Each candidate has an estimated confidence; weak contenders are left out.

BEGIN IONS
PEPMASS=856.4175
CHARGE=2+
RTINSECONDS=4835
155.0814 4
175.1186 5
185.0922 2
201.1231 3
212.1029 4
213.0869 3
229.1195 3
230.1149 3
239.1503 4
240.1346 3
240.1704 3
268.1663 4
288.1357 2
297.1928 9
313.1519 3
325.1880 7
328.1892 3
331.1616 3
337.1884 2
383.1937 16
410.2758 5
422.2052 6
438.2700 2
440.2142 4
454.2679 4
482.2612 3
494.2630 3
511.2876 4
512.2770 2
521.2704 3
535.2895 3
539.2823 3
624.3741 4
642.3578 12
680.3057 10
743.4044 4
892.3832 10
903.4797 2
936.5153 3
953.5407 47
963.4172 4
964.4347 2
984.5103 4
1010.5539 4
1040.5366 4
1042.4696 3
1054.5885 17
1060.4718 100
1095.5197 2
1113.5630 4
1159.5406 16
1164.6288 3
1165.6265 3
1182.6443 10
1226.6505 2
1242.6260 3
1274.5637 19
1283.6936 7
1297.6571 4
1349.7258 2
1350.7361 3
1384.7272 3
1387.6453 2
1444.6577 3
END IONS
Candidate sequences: {"IGPGIDVPAPDMSTGER": "confident, 99%"}
Modified residues: none
Chemical formula: C72H118N20O26S
Error: -2.5 ppm
From protein: Glutamate dehydrogenase 1, mitochondrial (GLUD1, P00367)
Protein's organism: Homo sapiens
Measured neutral mass: 1710.820 Da
Peptide ends: one end was not made by the enzyme
Order not shown by the fragments: I1-P3, P10-D11, M12-E16
What each peak is: y1 = 175.1186, y6 = 680.3057, y8 = 892.3832, y9 = 963.4172, y10 = 1060.4718, y11 = 1159.5406, y12 = 1274.5637, y13 = 1387.6453, y14 = 1444.6577, b3 = 268.1663, b4 = 325.1880, b5 = 438.2700, y10-H2O = 1042.4696, b6-H2O = 535.2895, a3 = 240.1704, a4 = 297.1928, a5 = 410.2758, int(GP) = 155.0814, int(PD-CO) = 185.0922, int(ID-CO) = 201.1231, int(GPG) = 212.1029, int(PD) = 213.0869, int(ID) = 229.1195, int(PGID) = 383.1937, int(PGIDV) = 482.2612

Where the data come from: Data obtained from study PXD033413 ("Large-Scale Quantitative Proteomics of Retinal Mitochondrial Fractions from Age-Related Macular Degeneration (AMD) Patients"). Species sampled: Homo sapiens. Conditions of this sample: material: retinal pigment epithelium, organelle-enriched fraction; clinical group: no AMD (Minnesota Grading System stage 1). Protein digestion was performed with trypsin. Acquired on Orbitrap Fusion Lumos.